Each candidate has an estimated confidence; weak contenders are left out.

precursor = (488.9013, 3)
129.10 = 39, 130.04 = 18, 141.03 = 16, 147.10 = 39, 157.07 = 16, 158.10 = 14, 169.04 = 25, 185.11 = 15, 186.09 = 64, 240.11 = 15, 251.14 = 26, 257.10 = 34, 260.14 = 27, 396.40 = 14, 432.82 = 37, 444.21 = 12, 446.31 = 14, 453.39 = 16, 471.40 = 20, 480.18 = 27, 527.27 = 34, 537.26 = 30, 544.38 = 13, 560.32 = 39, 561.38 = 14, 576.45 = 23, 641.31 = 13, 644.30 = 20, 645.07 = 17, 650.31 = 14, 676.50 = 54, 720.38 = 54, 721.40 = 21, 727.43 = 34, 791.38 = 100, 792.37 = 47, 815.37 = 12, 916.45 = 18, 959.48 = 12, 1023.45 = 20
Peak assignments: 129.10 -> y1-H2O; 147.10 -> y1; 157.07 -> a2; 185.11 -> b2; 537.26 -> y4; 576.45 -> y9++; 650.31 -> y5; 676.50 -> y11++; 815.37 -> b7; 1023.45 -> y8
Sequence: IAEKDEEIDQM[Oxidation]K [confident]
Modified residues: oxidation on M11 | Elemental formula: C60H101N15O25S | Monoisotopic mass: 1463.6814 Da | Precursor error: +0.5 ppm | From protein: Myosin-1 (MYH1, P12882) | Residues: 1580-1591 | Taxon: Homo sapiens | Precursor neutral mass: 1463.682 Da

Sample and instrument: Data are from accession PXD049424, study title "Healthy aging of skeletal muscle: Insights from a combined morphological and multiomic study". Species of origin: Homo sapiens. Protein cleavage by trypsin. These are HCD spectra acquired on Orbitrap Fusion Lumos. Fragment masses are of low resolution, good to about 0.5 m/z.